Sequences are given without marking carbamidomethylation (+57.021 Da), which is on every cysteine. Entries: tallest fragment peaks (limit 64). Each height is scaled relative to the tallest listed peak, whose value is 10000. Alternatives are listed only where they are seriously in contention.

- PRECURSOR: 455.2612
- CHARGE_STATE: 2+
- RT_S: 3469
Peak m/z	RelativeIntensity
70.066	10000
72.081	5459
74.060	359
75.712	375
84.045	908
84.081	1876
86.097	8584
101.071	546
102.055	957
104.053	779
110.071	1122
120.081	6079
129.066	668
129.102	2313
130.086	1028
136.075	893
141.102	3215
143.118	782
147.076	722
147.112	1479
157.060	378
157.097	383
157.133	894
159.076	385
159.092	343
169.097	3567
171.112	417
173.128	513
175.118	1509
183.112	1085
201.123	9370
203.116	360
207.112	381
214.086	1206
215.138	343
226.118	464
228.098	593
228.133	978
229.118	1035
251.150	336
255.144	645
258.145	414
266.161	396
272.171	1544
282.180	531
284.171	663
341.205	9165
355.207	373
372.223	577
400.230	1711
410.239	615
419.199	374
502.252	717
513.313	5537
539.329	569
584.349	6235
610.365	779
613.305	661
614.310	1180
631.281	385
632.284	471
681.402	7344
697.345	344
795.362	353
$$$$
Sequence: DLPAIQPR
P(correct): 0.99
Close rivals: nothing close
Chemical formula: C40H68N12O12; Error: -0.1 ppm; Matched intensity: 63%; Backbone bonds with an ion: 6 of 7; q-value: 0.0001; Organism: Mus musculus; Precursor neutral mass: 908.508 Da
Fragment matches: 70.066 P immonium, 84.045 Q-NH3 immonium, 86.097 L/I immonium, 101.071 Q immonium, 141.102 internal-PA-CO, 169.097 internal-PA, 175.118 y1, 201.123 a2, 226.118 internal-QP, 229.118 b2, 255.144 y2-NH3, 272.171 y2, 282.180 internal-LPA, 341.205 y6 2+, 400.230 y3, 410.239 internal-PAIQ, 513.313 y4, 584.349 y5, 681.402 y6

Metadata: Species sampled: Mus musculus. Experimental condition: material: whole brain; genotype: microglia-specific Grb2 knockout (Cx3cr1-Cre Grb2 fl/fl); health: hydrocephalus. Digestion enzyme: trypsin. Instrument: Q Exactive Plus; fragmentation: HCD.